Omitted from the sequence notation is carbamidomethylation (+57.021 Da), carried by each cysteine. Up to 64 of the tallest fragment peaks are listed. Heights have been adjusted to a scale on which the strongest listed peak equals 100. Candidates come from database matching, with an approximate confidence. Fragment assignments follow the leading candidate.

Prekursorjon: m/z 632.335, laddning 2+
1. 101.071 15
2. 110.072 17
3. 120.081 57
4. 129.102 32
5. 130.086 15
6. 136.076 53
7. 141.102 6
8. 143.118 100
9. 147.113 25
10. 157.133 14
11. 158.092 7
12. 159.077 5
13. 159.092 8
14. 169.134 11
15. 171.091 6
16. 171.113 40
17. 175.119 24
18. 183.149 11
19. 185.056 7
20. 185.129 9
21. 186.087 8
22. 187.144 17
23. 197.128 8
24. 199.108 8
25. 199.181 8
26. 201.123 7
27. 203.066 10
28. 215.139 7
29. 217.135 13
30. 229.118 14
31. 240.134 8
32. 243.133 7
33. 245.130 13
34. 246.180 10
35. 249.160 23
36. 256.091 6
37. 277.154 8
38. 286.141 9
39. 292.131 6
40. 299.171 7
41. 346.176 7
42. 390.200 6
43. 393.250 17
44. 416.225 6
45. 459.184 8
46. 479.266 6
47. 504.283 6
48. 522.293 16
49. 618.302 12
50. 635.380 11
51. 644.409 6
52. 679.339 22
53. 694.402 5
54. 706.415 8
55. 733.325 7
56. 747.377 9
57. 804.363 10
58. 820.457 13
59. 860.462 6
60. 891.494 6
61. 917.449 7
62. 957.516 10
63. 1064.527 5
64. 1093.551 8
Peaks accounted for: {"147.11": "y1 +K", "246.18": "y2 +V", "393.25": "y3 +F", "522.29": "y4 +E", "635.38": "y5 +I", "706.42": "y6 +A", "820.46": "y7 +N", "891.49": "y8 +A", "1093.55": "y10 +DS", "171.11": "b2 +GL", "286.14": "b3 +D", "129.10": "y1-H2O", "130.09": "y1-NH3", "504.28": "y4-H2O", "143.12": "a2", "299.17": "internal NAI", "390.20": "internal IEF", "120.08": "immonium F"}
Likeliest peptide: GLDSANAIEFVK
Certainty: 0.99
Modified residues: none; Bonds covered: 10 of 11; Source protein: ABC transporter CDR4 (NCU05591, Q7S6X2); Location: 380-391; Taxon: Neurospora crassa; Observed mass: 1262.655 Da; Residues whose order the peaks leave open: G1-L2

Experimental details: In terms of species, the sample is from Neurospora crassa. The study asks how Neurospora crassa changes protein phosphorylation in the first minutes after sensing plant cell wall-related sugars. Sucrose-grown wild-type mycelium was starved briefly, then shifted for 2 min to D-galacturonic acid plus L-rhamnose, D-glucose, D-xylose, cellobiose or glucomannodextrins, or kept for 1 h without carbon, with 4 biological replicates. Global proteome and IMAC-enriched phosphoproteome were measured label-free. The sample: strain: FGSC 2489; genotype: wild type; medium: Vogel's salts, pre-grown on 2% sucrose; treatment: glucomannodextrins; dose: 2 mM; time: 2 minute. Proteins were proteolysed with trypsin. Spectra from Q Exactive.